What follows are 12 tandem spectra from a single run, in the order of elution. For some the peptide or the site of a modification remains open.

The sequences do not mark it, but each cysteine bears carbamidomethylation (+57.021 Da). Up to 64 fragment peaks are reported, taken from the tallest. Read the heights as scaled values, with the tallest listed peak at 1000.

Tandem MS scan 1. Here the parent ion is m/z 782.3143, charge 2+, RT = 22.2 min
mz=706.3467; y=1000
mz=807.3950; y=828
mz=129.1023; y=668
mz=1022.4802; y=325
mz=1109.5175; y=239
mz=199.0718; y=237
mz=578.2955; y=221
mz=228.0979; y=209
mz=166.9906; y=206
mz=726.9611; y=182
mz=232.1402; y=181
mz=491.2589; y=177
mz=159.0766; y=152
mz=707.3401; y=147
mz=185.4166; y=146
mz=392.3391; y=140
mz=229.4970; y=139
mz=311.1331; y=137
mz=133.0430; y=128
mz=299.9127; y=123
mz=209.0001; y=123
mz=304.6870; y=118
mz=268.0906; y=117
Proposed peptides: {"TGS[Phospho]ESSQTGASATSGR": 0.90}
Mods: phosphorylation on S3
Bonds covered: 8 of 15
Assigned peaks:
159.08	b2
228.10	b3-H3PO4
232.14	y2
491.26	y5
578.30	y6
706.35	y8
807.40	y9
1022.48	y11
1109.52	y12

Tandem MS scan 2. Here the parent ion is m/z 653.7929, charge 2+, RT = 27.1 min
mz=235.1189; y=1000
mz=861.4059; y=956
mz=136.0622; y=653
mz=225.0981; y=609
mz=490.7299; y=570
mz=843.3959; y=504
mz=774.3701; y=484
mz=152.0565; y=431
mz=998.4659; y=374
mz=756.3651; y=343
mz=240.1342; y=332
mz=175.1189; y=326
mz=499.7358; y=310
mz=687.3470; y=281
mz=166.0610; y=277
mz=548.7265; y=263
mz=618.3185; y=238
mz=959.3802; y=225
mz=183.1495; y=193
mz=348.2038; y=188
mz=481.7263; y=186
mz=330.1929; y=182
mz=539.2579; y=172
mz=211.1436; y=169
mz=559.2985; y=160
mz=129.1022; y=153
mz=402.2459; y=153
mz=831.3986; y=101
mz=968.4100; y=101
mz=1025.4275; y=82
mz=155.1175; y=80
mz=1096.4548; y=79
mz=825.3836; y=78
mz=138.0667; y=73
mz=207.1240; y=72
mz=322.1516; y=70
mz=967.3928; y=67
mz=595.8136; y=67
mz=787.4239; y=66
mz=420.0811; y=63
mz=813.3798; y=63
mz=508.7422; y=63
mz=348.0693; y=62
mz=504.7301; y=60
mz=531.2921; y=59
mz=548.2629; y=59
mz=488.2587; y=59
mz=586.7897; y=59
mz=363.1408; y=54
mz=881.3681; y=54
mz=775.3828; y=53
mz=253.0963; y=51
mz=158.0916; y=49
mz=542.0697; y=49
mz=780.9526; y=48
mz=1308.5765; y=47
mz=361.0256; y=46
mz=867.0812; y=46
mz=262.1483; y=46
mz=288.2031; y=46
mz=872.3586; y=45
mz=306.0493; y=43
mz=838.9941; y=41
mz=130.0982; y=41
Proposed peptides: {"IPHSSS[Phospho]SENIR": 0.90, "IPHSS[Phospho]SSENIR": 0.05}
The peaks do not settle the modification site.
Mods: phosphorylation on S6
Bonds covered: 8 of 10
Assigned peaks for the leading candidate:
158.09	y1-NH3
175.12	y1
183.15	a2
211.14	b2
288.20	y2
322.15	PHS internal
330.19	b3-H2O
348.20	b3
402.25	y3
499.74	y9-H3PO4 2+
531.29	y4
548.26	y10-H3PO4 2+
548.73	y9 2+
618.32	y5
687.35	y6-H3PO4
774.37	y7-H3PO4
861.41	y8-H3PO4
872.36	y7
959.38	y8
998.47	y9-H3PO4
1096.45	y9

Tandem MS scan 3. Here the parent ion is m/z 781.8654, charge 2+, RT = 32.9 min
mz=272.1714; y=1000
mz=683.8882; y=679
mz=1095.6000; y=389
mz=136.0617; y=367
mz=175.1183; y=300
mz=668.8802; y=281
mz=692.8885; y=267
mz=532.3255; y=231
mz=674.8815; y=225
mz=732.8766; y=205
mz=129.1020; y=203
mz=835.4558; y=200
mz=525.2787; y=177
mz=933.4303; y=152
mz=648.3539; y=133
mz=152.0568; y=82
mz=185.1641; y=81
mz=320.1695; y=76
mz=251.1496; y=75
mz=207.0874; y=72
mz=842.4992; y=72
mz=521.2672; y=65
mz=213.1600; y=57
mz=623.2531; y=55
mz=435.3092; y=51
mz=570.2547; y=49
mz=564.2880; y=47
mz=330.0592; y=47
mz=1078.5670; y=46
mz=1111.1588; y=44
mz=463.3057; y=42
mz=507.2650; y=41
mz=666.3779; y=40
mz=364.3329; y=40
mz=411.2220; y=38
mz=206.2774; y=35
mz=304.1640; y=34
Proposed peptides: {"VLLHS[Phospho]PGRPSS[Phospho]PR": 0.90, "VLLHS[Phospho]PGRPS[Phospho]SPR": 0.05}
The peaks do not settle the modification site.
Mods: phosphorylation on S5 and phosphorylation on S11
Bonds covered: 6 of 12
Assigned peaks for the leading candidate:
175.12	y1
185.16	a2
213.16	b2
251.15	LH internal
272.17	y2
435.31	a4
463.31	b4
525.28	y5-H3PO4
532.33	b5-H3PO4
570.25	y10-H3PO4 2+
623.25	y5
732.88	parent-H3PO4 2+
835.46	y8-H3PO4
842.50	b8-H3PO4
933.43	y8

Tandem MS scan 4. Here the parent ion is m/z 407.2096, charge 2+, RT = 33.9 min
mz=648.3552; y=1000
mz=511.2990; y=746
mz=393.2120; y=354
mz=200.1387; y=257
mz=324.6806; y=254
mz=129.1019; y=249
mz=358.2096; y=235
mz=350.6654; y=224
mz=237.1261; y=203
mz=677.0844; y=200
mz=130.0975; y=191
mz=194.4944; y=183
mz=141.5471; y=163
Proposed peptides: unidentified

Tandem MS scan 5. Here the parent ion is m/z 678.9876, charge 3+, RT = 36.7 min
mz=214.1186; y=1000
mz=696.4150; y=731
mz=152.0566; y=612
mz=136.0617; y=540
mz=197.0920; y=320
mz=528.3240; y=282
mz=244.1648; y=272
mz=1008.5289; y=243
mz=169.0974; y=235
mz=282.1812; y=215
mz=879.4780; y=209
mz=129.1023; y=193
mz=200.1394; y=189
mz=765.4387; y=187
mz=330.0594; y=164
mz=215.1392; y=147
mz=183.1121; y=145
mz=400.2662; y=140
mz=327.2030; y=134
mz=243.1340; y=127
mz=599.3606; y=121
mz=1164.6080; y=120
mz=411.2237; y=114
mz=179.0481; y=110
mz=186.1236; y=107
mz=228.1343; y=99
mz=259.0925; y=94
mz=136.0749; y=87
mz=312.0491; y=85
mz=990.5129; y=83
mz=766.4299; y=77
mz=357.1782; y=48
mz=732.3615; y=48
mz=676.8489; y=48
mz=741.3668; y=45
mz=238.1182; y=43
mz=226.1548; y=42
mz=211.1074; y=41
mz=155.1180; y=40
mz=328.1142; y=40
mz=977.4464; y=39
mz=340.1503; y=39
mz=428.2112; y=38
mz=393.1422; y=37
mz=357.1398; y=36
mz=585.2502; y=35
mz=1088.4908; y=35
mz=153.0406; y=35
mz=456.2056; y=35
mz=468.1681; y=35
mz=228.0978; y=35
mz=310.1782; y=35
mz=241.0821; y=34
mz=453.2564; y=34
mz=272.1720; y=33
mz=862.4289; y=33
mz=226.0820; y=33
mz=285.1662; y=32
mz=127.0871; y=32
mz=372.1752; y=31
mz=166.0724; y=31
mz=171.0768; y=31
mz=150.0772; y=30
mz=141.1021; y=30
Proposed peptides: {"VNLEESTGVENS[Phospho]PAGARPK": 0.99}
Mods: phosphorylation on S12
Bonds covered: 8 of 18
Assigned peaks:
129.10	y1-H2O
141.10	PA-CO internal
169.10	PA internal
186.12	a2
197.09	b2-NH3
200.14	NL-CO internal
214.12	b2
215.14	LE-CO internal
226.15	y2-H2O
228.13	NL internal
241.08	EE-H2O internal
243.13	LE internal
244.16	y2
259.09	EE internal
285.17	GAR internal
310.18	b3-NH3
327.20	b3
357.18	NLE internal
372.18	LEE internal
400.27	y3
453.26	PAGAR internal
528.32	y5
599.36	y6
676.85	y14-H3PO4 2+
696.42	y7
741.37	y15-H3PO4 2+
765.44	y8-H3PO4
862.43	y17-H3PO4 2+
879.48	y9-H3PO4
977.45	y9
1008.53	y10-H3PO4
1088.49	y10-H2O
1164.61	y12-H3PO4

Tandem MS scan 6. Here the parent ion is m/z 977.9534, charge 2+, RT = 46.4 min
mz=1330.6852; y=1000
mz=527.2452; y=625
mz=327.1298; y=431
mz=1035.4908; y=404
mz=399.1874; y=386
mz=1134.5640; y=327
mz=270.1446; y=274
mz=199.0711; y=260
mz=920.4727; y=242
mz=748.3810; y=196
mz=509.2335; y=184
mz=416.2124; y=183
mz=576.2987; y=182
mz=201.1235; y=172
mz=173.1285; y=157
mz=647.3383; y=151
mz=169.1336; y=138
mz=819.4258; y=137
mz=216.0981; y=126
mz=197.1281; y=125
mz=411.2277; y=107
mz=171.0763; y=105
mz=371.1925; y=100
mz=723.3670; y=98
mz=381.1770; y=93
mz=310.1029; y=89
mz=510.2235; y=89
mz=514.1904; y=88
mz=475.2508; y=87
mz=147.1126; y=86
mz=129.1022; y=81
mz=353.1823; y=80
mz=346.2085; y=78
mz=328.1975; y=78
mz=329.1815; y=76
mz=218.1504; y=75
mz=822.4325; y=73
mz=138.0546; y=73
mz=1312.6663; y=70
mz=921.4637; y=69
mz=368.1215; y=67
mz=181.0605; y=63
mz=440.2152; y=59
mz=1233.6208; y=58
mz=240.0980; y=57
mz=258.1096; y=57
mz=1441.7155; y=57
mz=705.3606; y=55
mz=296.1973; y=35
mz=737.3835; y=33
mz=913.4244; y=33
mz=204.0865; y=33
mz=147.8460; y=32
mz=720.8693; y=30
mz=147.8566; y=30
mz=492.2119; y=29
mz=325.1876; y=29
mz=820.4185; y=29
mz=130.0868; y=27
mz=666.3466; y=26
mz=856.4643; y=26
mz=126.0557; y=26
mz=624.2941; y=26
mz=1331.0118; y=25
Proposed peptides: {"SLS[Phospho]EQPVVDTATATEQAK": 0.95}
Mods: phosphorylation on S3
Bonds covered: 15 of 17
Assigned peaks:
129.10	y1-H2O
130.09	y1-NH3
147.11	y1
169.13	PV-CO internal
173.13	a2
197.13	PV internal
201.12	b2
218.15	y2
240.10	EQ-H2O internal
258.11	EQ internal
270.14	b3-H3PO4
296.20	PVV internal
325.19	QPV internal
328.20	y3-H2O
329.18	y3-NH3
346.21	y3
368.12	b3
399.19	b4-H3PO4
475.25	y4
527.25	b5-H3PO4
576.30	y5
624.29	b6-H3PO4
647.34	y6
720.87	y14-H2O 2+
723.37	b7-H3PO4
748.38	y7
819.43	y8
822.43	b8-H3PO4
920.47	y9
1035.49	y10
1134.56	y11
1233.62	y12
1312.67	y13-H2O
1330.69	y13
1441.72	y14-NH3

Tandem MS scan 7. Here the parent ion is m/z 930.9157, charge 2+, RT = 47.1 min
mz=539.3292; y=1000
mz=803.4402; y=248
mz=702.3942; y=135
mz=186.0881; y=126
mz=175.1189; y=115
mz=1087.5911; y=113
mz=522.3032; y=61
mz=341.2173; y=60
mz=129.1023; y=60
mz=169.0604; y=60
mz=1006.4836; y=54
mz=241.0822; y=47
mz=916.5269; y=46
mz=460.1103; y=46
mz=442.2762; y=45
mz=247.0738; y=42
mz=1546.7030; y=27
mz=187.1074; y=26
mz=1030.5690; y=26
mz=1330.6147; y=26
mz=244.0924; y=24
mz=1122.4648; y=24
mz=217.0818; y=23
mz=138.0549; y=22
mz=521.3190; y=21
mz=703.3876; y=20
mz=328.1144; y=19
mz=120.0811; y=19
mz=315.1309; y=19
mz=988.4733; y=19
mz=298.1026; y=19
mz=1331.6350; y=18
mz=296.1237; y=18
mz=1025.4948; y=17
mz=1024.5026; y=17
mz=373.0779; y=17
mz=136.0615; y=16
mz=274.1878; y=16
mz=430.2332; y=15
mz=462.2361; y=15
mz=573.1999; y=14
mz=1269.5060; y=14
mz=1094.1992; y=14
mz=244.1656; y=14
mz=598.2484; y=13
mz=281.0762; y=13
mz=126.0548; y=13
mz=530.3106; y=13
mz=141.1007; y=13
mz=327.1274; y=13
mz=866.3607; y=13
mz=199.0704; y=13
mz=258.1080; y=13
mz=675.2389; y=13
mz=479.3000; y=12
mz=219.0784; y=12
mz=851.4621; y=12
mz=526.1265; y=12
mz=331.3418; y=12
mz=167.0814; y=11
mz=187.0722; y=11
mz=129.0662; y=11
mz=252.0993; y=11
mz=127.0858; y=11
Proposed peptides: {"GQESEY[Phospho]GNITYPPAVR": 0.90, "GQES[Phospho]EYGNITYPPAVR": 0.10}
The peaks do not settle the modification site.
Mods: phosphorylation on Y6
Bonds covered: 12 of 15
Assigned peaks for the leading candidate:
169.06	b2-NH3
175.12	y1
186.09	b2
199.07	ES-H2O internal
217.08	ES internal
258.11	QE internal
274.19	y2
298.10	b3-NH3
315.13	b3
373.08	EY[Phospho] internal
442.28	y4
460.11	SEY[Phospho] internal
522.30	y5-NH3
539.33	y5
702.39	y6
803.44	y7
916.53	y8
1030.57	y9
1087.59	y10
1330.61	y11
1546.70	y13

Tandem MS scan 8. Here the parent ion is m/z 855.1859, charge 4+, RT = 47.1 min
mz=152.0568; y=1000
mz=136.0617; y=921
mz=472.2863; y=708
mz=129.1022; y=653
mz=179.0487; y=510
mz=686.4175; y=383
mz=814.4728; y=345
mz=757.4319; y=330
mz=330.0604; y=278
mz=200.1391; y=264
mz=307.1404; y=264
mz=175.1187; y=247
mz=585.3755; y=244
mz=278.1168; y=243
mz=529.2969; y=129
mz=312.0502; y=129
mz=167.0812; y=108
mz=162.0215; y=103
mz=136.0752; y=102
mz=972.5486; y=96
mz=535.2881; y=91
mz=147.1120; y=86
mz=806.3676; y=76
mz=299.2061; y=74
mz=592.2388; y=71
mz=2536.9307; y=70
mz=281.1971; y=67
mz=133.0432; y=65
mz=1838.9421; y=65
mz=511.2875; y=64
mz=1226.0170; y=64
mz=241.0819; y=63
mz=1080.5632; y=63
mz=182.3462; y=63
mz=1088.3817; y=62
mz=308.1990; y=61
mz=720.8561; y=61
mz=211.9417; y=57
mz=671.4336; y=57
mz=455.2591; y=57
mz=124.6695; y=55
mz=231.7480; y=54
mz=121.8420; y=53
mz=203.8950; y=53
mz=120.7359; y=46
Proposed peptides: {"AKVETPPLSAS[Phospho]PPQQRPPGPGTGDSAQTLPSLR": 0.70, "AKVETPPLS[Phospho]ASPPQQRPPGPGTGDSAQTLPSLR": 0.15}
The peaks do not settle the modification site.
Assigned peaks for the leading candidate:
175.12	y1
200.14	b2
281.20	b3-H2O
299.21	b3
308.20	PPL internal
455.26	y4-NH3
472.29	y4
511.29	b5-H2O
529.30	b5
535.29	y10-H2O 2+
585.38	y5
686.42	y6
814.47	y7
972.55	y9
1080.56	y21 2+

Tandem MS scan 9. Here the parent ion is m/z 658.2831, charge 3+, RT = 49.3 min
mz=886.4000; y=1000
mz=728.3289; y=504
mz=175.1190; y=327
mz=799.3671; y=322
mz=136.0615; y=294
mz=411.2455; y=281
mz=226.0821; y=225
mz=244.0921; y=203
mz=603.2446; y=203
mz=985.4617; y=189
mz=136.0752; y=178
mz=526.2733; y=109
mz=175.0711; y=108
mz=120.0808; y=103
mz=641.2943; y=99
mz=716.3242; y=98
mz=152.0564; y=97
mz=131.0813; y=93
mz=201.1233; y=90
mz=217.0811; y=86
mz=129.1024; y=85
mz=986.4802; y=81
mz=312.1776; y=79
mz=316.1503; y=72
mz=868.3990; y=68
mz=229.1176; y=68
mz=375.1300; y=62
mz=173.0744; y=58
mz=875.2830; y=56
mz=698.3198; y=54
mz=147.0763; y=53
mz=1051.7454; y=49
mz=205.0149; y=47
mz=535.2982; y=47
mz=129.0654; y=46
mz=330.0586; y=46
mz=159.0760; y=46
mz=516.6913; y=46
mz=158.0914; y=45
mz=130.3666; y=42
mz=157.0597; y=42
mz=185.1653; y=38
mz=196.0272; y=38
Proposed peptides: {"SSS[Phospho]MSSIDLVSASDDVHR": 0.35, "SSSMSS[Phospho]IDLVSASDDVHR": 0.25, "SSSMS[Phospho]SIDLVSASDDVHR": 0.20, "SS[Phospho]SMSSIDLVSASDDVHR": 0.10}
The peaks do not settle the modification site.
Assigned peaks for the leading candidate:
131.08	SA-CO internal
147.08	a2
157.06	b2-H2O
158.09	y1-NH3
159.08	SA internal
175.07	b2
175.12	y1
201.12	SI internal
229.12	ID internal
244.09	b3-H3PO4
312.18	y2
316.15	SID internal
375.13	b4-H3PO4
411.25	y3
526.27	y4
641.29	y5
728.33	y6
799.37	y7
875.28	b8
886.40	y8
985.46	y9

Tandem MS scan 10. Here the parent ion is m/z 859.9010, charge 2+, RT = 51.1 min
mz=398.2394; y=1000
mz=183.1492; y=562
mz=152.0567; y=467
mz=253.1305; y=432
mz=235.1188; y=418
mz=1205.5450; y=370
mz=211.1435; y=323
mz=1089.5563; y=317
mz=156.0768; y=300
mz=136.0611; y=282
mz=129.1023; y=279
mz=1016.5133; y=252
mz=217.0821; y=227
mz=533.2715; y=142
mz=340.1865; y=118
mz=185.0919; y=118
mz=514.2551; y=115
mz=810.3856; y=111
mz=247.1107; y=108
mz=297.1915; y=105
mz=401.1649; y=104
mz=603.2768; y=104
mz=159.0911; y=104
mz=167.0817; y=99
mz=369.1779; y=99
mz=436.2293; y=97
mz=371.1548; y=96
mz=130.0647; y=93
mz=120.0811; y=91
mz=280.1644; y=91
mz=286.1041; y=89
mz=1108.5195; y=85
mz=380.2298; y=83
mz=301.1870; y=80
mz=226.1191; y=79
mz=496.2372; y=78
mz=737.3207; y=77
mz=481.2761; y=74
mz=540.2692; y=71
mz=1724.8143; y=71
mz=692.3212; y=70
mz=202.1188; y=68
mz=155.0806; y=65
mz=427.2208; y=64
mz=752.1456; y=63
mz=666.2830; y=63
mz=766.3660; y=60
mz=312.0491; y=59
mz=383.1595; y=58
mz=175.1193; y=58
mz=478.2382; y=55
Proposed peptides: {"TDSPLPLEEAST[Phospho]PPGK": 0.90, "TDSPLPLEEAS[Phospho]TPPGK": 0.10}
The peaks do not settle the modification site.
Mods: phosphorylation on T12
Bonds covered: 7 of 15
Assigned peaks for the leading candidate:
129.10	y1-H2O
217.08	b2
286.10	b3-H2O
301.19	y3
340.19	PLE internal
380.23	y4-H2O
383.16	b4-H2O
398.24	y4
401.16	b4
481.28	y5-H3PO4
496.24	b5-H2O
514.26	b5
540.27	PLEEA internal
603.28	y11 2+
666.28	y6
737.32	y7
1205.55	y11

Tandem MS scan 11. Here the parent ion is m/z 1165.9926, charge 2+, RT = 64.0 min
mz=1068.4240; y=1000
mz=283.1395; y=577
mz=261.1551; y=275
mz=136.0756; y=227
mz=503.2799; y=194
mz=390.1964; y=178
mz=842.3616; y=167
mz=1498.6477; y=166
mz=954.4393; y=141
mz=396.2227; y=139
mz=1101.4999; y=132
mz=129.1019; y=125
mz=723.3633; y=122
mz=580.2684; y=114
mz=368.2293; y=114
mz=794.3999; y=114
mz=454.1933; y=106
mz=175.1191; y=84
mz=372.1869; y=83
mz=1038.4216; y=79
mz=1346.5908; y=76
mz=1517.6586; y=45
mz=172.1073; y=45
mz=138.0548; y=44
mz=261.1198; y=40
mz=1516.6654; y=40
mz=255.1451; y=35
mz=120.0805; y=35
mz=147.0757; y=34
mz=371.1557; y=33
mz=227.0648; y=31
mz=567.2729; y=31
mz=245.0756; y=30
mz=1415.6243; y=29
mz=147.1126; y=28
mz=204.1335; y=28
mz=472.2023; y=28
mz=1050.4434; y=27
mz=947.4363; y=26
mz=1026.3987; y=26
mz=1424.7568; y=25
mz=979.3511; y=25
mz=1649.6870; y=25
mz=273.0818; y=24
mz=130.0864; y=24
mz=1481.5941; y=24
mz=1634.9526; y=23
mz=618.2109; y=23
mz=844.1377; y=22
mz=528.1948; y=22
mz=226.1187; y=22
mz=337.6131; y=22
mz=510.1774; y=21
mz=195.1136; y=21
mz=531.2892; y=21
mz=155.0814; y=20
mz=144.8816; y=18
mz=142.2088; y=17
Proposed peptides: {"SAYPGQITS[Phospho]NMFCAGYLEGGK": 0.70, "SAYPGQIT[Phospho]SNMFCAGYLEGGK": 0.20, "S[Phospho]AYPGQITSNMFCAGYLEGGK": 0.05}
The peaks do not settle the modification site.
Assigned peaks for the leading candidate:
120.08	imm F
129.10	y1-H2O
130.09	y1-NH3
136.08	imm Y
147.11	y1
204.13	y2
261.16	y3
283.14	PGQ internal
372.19	y4-H2O
390.20	y4
396.22	PGQI internal
503.28	y5
723.36	y7
794.40	y8
954.44	y9
1101.50	y10
1346.59	y12
1516.67	y14-H3PO4
1517.66	y14-H3PO4 M+1

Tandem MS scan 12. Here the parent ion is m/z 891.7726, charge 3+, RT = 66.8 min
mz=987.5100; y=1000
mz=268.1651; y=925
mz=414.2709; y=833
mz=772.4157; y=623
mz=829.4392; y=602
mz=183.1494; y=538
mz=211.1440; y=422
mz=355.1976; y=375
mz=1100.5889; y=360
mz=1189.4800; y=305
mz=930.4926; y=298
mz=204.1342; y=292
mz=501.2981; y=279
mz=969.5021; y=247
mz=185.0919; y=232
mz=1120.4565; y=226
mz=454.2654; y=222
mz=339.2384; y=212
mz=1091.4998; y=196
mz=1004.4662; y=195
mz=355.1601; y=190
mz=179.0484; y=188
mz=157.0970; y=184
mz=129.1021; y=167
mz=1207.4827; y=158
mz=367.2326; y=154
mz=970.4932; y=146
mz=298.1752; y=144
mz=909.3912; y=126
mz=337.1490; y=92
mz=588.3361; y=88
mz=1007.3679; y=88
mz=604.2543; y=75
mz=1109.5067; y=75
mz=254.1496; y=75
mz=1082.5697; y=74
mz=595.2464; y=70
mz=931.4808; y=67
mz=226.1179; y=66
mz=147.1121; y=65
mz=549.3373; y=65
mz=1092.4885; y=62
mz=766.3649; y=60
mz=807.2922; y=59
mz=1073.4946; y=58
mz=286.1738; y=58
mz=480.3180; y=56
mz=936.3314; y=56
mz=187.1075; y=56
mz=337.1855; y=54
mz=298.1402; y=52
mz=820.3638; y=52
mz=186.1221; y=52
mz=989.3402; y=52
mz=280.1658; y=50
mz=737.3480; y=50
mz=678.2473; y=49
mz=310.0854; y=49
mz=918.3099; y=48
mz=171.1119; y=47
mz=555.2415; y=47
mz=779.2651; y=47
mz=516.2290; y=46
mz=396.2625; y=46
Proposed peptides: {"SPST[Phospho]PQEEAISPLGVLGTGPSSSPLGK": 0.55, "SPS[Phospho]TPQEEAISPLGVLGTGPSSSPLGK": 0.40}
The peaks do not settle the modification site.
Assigned peaks for the leading candidate:
129.10	y1-H2O
147.11	y1
157.10	a2
171.11	LG internal
183.15	PL-CO internal
185.09	b2
186.12	y2-H2O
187.11	y2-NH3
204.13	y2
211.14	PL internal
226.12	PQ internal
268.17	PLG internal
280.17	ISP-H2O internal
298.18	ISP internal
355.16	b4-H3PO4
355.20	SPLG internal
367.23	PLGV internal
396.26	y4-H2O
414.27	y4
480.32	PLGVL internal
501.30	y5
555.24	PQEEA internal
588.34	y6
678.25	b6
772.42	y8
807.29	b7
829.44	y9
909.39	b9-H3PO4
918.31	b8-H2O
930.49	y10
936.33	b8
969.50	y11-H2O
970.49	y11-NH3
987.51	y11
1007.37	b9
1082.57	y12-H2O
1100.59	y12
1109.51	b11-H3PO4
1120.46	b10
1189.48	b11-H2O
1207.48	b11

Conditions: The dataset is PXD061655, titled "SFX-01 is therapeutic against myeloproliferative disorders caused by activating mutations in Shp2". The origin of the sample is Mus musculus. The study tests whether the sulforaphane complex SFX-01 inhibits hyperactive Shp2 in a Ptpn11 D61G mouse model of Noonan syndrome. For phosphoproteomics, CD11b+ myeloid bone marrow cells from wild-type or Ptpn11 D61G heterozygous mice were treated with PBS or 10 µM SFX-01 for 2 h, and their phosphopeptides were profiled. Sample details: material: CD11b+ myeloid bone marrow cells; genotype: Ptpn11 D61G heterozygous; time: 2 h; medium: serum-free medium; extract: TiO2-enriched phosphopeptides. Proteolysis was carried out with trypsin. Instrument: Q Exactive.